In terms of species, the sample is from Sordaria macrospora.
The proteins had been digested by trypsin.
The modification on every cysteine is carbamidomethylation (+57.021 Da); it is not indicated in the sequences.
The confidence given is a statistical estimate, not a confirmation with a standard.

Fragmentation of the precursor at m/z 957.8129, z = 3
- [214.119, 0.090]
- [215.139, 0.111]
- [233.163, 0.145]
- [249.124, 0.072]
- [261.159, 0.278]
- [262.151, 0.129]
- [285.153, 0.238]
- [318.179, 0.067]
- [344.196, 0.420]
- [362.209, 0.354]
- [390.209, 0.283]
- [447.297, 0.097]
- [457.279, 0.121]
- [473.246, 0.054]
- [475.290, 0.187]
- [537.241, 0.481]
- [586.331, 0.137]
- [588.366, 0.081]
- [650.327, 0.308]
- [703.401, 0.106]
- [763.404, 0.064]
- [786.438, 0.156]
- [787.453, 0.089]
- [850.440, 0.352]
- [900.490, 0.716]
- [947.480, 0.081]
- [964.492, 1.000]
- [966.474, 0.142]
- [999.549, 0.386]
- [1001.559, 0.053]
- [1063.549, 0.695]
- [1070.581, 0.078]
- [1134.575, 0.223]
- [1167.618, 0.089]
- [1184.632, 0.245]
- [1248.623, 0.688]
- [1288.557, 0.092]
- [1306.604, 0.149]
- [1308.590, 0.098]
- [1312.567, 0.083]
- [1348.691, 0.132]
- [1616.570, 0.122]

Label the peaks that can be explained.
m/z 214.119: int VN
m/z 215.139: int TL
m/z 233.163: a2
m/z 249.124: int FT
m/z 261.159: b2
m/z 262.151: y2
m/z 285.153: int AVN
m/z 318.179: int FAV
m/z 344.196: b3-H2O
m/z 362.209: b3
m/z 390.209: y3
m/z 447.297: a4
m/z 457.279: b4-H2O
m/z 473.246: y4-CH4SO
m/z 475.290: b4
m/z 537.241: y4
m/z 586.331: y5-CH4SO
m/z 588.366: b5
m/z 650.327: y5
m/z 703.401: b6
m/z 763.404: y6
m/z 786.438: y7-CH4SO
m/z 850.440: y7
m/z 900.490: y8-CH4SO
m/z 964.492: y8
m/z 999.549: y9-CH4SO
m/z 1063.549: y9
m/z 1134.575: y10
m/z 1184.632: y11-CH4SO
m/z 1248.623: y11
m/z 1306.604: b12

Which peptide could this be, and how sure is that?
LFTLLDGTDNSEFAVNAVNSLLM[Oxidation]QSR
Probability: 0.99

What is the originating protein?
DEAD/DEAH box helicase (SMACR_01134, A0A8S8ZM46), residues 1362 to 1387.

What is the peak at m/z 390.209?
mz=390.209; ion=y3; description=the last 3 residues (QSR), charge 1+

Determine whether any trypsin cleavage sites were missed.
No.